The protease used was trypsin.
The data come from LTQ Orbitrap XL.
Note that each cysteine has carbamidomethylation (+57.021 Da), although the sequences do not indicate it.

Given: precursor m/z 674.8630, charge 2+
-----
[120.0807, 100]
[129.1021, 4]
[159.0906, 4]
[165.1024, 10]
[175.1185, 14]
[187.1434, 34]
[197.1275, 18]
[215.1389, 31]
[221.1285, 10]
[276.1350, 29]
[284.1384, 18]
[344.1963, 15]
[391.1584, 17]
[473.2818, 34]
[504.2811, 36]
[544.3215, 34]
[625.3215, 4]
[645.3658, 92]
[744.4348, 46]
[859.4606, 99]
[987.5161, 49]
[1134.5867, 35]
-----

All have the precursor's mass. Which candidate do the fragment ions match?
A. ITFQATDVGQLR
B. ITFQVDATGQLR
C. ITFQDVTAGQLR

(C)

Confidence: confident
Marked peaks:
175.1185 y1 +R
473.2818 y4 +GQL
544.3215 y5 +A
645.3658 y6 +T
744.4348 y7 +V
859.4606 y8 +D
987.5161 y9 +Q
1134.5867 y10 +F
215.1389 b2 +IT
197.1275 b2-H2O
344.1963 b3-H2O
187.1434 a2
276.1350 int(FQ)
391.1584 int(FQD)
120.0807 imm. F